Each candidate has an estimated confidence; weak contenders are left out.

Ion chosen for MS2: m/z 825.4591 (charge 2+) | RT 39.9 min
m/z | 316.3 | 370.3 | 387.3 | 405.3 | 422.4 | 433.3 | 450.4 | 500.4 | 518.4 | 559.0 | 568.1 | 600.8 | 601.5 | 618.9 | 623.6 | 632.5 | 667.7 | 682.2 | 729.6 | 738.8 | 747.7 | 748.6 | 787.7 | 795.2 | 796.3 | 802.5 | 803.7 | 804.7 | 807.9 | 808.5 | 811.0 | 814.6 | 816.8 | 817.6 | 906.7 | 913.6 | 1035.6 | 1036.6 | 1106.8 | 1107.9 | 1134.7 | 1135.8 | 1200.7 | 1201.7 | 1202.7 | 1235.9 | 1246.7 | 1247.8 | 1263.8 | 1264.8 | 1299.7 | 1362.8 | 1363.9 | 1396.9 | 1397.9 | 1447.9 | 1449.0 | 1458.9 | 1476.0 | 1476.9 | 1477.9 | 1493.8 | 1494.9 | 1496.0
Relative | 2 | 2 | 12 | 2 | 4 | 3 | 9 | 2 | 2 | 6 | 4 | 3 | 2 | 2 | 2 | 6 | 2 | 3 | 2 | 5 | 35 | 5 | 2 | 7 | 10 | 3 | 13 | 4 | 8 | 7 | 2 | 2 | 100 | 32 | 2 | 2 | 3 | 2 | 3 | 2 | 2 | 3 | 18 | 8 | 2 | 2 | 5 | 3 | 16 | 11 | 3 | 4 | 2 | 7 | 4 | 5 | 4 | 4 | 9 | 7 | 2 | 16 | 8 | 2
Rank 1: RPPVPGGSWTVEVLR, 99%
PTMs: none; Formula: C75H120N22O20; Mass error: -0.8 ppm; Explained intensity: 66%; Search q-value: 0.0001; Protein: Large ribosomal subunit protein uL29m (Tb09.160.5240, Q38EM7); Position in protein: 26-40; Species: Trypanosoma brucei; Neutral mass: 1648.904 Da; Order not shown by the fragments: P5-T10
Marked peaks:
370.3 y3-NH3
387.3 y3
422.4 a4
433.3 b4-NH3
450.4 b4
600.8 y11++
632.5 b12++
747.7 y14++
816.8 precursor-H2O++
906.7 a9
1035.6 b10
1036.6 b10 iso1
1106.8 a11
1134.7 b11
1200.7 y11
1201.7 y11 iso1
1246.7 b12-NH3
1247.8 b12-NH3 iso1
1263.8 b12
1264.8 b12 iso1
1299.7 y12
1362.8 b13
1363.9 b13 iso1
1396.9 y13
1397.9 y13 iso1
1447.9 a14
1458.9 b14-NH3
1476.0 b14
1493.8 y14
1494.9 y14 iso1

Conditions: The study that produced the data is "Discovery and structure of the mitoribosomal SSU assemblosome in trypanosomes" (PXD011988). Organism: Trypanosoma brucei brucei TREU927. The sample: strain: TREU927; material: affinity-purified mitoribosomal small subunit assembly intermediate. Digestion enzyme: trypsin. Mass spectrometer: LTQ Orbitrap Elite. The fragment scans are low resolution (about ±0.5 m/z).